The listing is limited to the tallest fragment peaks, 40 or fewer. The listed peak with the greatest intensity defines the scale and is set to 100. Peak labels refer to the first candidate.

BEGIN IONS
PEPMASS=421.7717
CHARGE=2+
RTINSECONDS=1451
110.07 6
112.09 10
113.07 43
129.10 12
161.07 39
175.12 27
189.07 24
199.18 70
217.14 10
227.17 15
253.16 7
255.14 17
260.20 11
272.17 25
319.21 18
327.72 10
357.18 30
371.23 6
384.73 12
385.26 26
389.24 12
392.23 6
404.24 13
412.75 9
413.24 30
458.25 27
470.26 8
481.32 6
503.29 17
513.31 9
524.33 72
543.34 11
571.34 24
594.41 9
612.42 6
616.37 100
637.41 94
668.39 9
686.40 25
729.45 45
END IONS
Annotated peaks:
260.20 → y2
389.24 → y3
503.29 → y4
616.37 → y5
729.45 → y6
227.17 → b2
129.10 → y1-H2O
371.23 → y3-H2O
199.18 → a2
357.18 → LNE internal
470.26 → ILNE internal
Candidate peptides:
* IILNELK, almost certain, 99%
Modified residues: none
Bonds covered: 5 of 6
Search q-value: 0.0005
Protein match: Uncharacterized protein (Amuc_1717, B2UMH9)

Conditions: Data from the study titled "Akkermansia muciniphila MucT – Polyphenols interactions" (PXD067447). The sample was prepared from Akkermansia muciniphila ATCC BAA-835. Conditions of this sample: strain: MucT (ATCC BAA-835); material: cells; medium: basal medium; treatment: vehicle control; time: 21 h. Digestion protease: trypsin. The mass spectrometer used was Orbitrap Exploris 480, with HCD as the fragmentation method.